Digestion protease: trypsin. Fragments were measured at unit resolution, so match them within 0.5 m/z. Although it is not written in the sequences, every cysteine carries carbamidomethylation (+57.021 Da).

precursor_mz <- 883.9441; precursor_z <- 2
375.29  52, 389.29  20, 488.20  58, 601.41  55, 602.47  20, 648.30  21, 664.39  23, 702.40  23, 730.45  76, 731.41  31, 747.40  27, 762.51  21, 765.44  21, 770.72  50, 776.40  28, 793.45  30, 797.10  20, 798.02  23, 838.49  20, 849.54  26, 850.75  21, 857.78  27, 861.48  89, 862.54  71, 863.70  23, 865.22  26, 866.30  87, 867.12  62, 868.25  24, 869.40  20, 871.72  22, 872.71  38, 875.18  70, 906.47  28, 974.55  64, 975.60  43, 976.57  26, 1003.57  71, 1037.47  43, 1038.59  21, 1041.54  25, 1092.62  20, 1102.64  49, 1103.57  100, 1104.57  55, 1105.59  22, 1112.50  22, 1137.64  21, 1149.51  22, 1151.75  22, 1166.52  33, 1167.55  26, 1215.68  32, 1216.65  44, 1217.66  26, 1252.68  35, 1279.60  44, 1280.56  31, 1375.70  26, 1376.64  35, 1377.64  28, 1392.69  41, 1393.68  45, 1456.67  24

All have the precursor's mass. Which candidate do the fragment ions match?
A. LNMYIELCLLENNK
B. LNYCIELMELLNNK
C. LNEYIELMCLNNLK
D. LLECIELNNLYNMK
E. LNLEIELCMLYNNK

B fits best.

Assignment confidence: 0.99
Explained peaks: 375.29 -> y3 | 488.20 -> y4 | 601.41 -> y5 | 730.45 -> y6 | 861.48 -> y7 | 974.55 -> y8 | 1103.57 -> y9 | 1216.65 -> y10 | 1376.64 -> y11 | 770.72 -> y12++ | 664.39 -> b5 | 793.45 -> b6 | 906.47 -> b7 | 1037.47 -> b8 | 1166.52 -> b9 | 1279.60 -> b10 | 1392.69 -> b11 | 776.40 -> b6-NH3 | 1149.51 -> b9-NH3 | 1375.70 -> b11-NH3 | 765.44 -> a6 | 875.18 -> p-H2O++ | 602.47 -> y5 isotope | 731.41 -> y6 isotope | 975.60 -> y8 isotope | 1038.59 -> b8 isotope | 1104.57 -> y9 isotope | 1167.55 -> b9 isotope | 1217.66 -> y10 isotope | 1280.56 -> b10 isotope | 1377.64 -> y11 isotope | 1393.68 -> b11 isotope